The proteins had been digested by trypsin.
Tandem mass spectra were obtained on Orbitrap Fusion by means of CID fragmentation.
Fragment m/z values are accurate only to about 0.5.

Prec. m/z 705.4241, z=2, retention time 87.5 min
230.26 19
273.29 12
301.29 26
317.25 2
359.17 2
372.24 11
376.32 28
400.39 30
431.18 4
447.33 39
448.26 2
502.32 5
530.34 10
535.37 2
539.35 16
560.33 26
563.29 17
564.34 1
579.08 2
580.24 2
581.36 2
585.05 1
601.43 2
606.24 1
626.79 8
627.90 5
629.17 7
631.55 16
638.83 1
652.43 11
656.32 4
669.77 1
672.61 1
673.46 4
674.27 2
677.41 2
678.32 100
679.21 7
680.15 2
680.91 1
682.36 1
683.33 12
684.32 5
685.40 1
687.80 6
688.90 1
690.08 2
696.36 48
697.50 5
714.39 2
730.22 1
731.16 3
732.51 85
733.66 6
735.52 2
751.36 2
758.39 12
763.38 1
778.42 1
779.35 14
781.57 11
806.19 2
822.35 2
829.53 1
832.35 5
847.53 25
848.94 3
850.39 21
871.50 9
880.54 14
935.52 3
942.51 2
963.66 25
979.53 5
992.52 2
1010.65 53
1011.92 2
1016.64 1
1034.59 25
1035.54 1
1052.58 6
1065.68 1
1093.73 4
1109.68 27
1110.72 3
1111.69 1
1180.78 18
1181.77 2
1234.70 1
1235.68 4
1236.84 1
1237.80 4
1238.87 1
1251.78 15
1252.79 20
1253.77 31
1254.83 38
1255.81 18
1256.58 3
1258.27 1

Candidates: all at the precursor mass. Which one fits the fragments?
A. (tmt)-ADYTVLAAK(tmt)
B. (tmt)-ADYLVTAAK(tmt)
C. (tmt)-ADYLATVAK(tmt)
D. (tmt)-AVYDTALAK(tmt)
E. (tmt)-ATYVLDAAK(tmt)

D.

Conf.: confident, 99%
Annotated peaks: 376.32 = y1, 447.33 = y2, 560.33 = y3, 631.55 = y4, 732.51 = y5, 847.53 = y6, 1010.65 = y7, 1109.68 = y8, 301.29 = b1, 400.39 = b2, 563.29 = b3, 678.32 = b4, 779.35 = b5, 850.39 = b6, 963.66 = b7, 1034.59 = b8, 359.17 = y1-NH3, 714.39 = y5-H2O, 832.35 = b6-H2O, 273.29 = a1, 372.24 = a2, 535.37 = a3, 935.52 = a7, 696.36 = precursor-H2O 2+, 448.26 = y2 13C, 564.34 = b3 13C, 679.21 = b4 13C, 733.66 = y5 13C, 1035.54 = b8 13C, 1110.72 = y8 13C